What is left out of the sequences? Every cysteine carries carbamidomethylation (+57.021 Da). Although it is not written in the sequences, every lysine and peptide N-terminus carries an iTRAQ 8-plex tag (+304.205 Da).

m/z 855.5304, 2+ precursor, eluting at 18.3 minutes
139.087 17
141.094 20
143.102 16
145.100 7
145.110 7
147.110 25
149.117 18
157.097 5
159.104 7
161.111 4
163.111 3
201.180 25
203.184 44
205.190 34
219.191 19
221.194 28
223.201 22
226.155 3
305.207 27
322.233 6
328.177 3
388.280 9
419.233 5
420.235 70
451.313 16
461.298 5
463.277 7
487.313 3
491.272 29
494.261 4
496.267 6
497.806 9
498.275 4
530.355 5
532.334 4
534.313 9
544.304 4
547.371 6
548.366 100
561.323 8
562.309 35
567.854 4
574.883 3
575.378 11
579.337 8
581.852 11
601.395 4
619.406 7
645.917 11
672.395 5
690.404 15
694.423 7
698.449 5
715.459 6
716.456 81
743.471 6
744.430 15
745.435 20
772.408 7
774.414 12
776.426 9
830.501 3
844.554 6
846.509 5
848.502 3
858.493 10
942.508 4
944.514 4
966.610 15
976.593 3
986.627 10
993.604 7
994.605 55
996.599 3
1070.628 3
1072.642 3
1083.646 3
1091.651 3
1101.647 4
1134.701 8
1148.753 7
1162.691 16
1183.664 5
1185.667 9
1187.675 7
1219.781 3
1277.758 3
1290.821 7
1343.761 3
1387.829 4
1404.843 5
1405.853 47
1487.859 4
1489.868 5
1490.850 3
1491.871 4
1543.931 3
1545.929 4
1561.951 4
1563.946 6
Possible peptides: {"DAAKPAPK": "99%"}
Mods: only the fixed ones; Chemical formula: C56[13C]21H132N19[15N]3O20; Error: -8.3 ppm; Share of listed intensity explained: 46%; Backbone bonds with an ion: 7 of 7; Measured neutral mass: 1709.046 Da
Marked peaks: whole tag 305.207, b1 420.235, y1 451.313, a2 463.277, b2 491.272, b4++ 497.806, y2-H2O 530.355, a3 534.313, b3-H2O 544.304, y2 548.366, b3 562.309, y5++ 574.883, internal AAK 575.378, b6++ 581.852, y3-H2O 601.395, y3 619.406, y7++ 645.917, y4-H2O 698.449, y4 716.456, a4 966.610, b4-H2O 976.593, b4 994.605, b5 1091.651, a6 1134.701, y5 1148.753, b6 1162.691, y6 1219.781, y7 1290.821

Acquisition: Derived from Sus scrofa domesticus. Experimental condition: run type: fraction series; strain: Duroc x Landrace x Large White crossbred; material: longissimus dorsi skeletal muscle; multiplexed diets: control (1.31% lysine), lysine deficiency (0.83% lysine), lysine rescue, pooled reference; fraction: 10. Digestion protease: trypsin. Run on Orbitrap Fusion, fragmented with HCD.